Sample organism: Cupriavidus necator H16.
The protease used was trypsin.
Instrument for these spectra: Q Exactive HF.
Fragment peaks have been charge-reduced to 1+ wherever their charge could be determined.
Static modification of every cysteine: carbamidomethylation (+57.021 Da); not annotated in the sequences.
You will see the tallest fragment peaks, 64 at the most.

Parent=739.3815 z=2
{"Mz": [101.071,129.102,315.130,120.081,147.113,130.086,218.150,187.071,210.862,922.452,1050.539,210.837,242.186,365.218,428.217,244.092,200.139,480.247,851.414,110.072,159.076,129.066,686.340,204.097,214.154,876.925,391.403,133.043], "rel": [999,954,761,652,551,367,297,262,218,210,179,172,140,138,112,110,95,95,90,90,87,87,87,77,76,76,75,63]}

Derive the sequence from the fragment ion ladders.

The precursor ion (m/z 739.3815, charge 2+) has a neutral mass of 1476.748 Da.

Reading the y ions from the C-terminus, with water plus a proton (19.018) as the start:
y1 147.113: +128.095 = K
y2 218.150: +71.037 = A
y3 365.218: +147.068 = F
y4 480.247: +115.029 = D
y ion 851.414: +371.167 = an open gap
y ion 922.452: +71.038 = A
y ion 1050.539: +128.087 = K
Going from the last y ion to the whole peptide (MH+): 427.22 = an open gap

The b ions, taken from the N-terminus, build up from a proton (1.007):
b ion 187.071: +186.064 = a gap consistent with W, or A + D, or E + G
b ion 315.130: +128.059 = Q
b ion 428.217: +113.087 = L/I

That gives [186.064]QLKA[371.167]DFAK; these steps do not settle the rest. I and L are not distinguished.

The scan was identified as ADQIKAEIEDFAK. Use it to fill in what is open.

Gap 186.064 -> AD (186.064)
Gap 371.167 -> EIE (371.169)
The peptide's calculated mass is 1476.746 Da.

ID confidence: confident, 99%
Annotation: 101.071 [imm(Q)], 120.081 [imm(F)], 129.102 [y1-H2O], 130.086 [y1-NH3], 147.113 [y1], 159.076 [a2], 187.071 [b2], 200.139 [y2-H2O], 218.150 [y2], 242.186 [internal-IK], 244.092 [internal-DQ], 315.130 [b3], 365.218 [y3], 428.217 [b4], 480.247 [y4], 851.414 [y7], 922.452 [y8], 1050.539 [y9]